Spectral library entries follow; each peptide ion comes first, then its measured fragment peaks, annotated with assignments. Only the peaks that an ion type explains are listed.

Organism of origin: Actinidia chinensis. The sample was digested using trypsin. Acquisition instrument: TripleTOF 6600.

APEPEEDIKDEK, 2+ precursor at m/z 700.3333
169.099 16 b2
258.145 26 y2-H2O
276.155 10 y2
298.140 52 b3
551.769 47 y9++
607.278 26 y10-H2O++
616.294 16 y10++
618.277 16 b11-H2O++
664.813 52 y11++
691.338 16 prec-H2O++
747.375 16 y6
876.428 10 y7
1009.473 10 b9
1102.516 100 y9
1124.523 31 b10
1231.571 37 y10
1253.539 16 b11
ID confidence: 99%

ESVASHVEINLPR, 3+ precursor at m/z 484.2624
272.168 26 y2
298.137 15 b3-H2O
385.253 21 y3
478.256 12 prec-H2O+++
489.284 19 y8++
499.303 51 y4
532.803 66 y9++
559.315 9 y10-H2O++
568.318 100 y10++
612.380 19 y5
617.853 38 y11++
661.362 9 y12++
692.335 12 b7-H2O
741.428 27 y6
821.379 41 b8-H2O
840.485 26 y7
934.461 16 b9-H2O
1048.517 7 b10-H2O
ID confidence: 99%

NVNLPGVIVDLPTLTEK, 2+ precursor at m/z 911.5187
214.119 15 b2
228.132 3 NL internal
310.150 3 b3-H2O
328.161 19 b3
441.247 14 b4
688.399 8 y6
691.392 3 y13++
801.476 8 y7
906.544 3 b9
916.498 6 y8
1015.562 7 y9
1128.643 25 y10
1227.724 5 y11
1381.794 100 y13
ID confidence: 99%

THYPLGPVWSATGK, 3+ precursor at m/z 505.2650
159.091 11 W immonium
186.123 4 y2-H2O
204.133 3 y2
239.112 4 b2
305.185 5 y3
325.170 5 y6++
376.219 5 y4
383.699 15 b7++
402.176 14 b3
423.229 14 y8++
433.229 5 b8++
451.738 5 y9++
463.249 25 y5
464.287 3 PLGPV internal
612.313 13 b5
631.318 5 y6-H2O
632.309 3 y6-NH3
649.329 100 y6
651.318 3 b6-H2O
669.336 80 b6
748.398 16 y7
845.450 4 y8
865.454 26 b8
902.471 11 y9
ID confidence: 99%

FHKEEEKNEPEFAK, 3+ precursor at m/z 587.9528
130.087 1 y1-NH3
147.112 1 y1
285.131 9 b2
413.231 2 b3
546.271 2 y9++
581.949 2 prec-H2O+++
582.272 2 prec-NH3+++
586.278 2 b9++
591.310 8 y5
720.358 2 y6
800.359 1 b6
807.898 2 y13++
808.373 3 b13++
834.397 5 y7
928.445 2 b7
1042.506 2 b8
1153.505 1 b9-H2O
1332.590 1 y11-NH3
1477.710 7 y12
1761.838 100 prec
ID confidence: 99%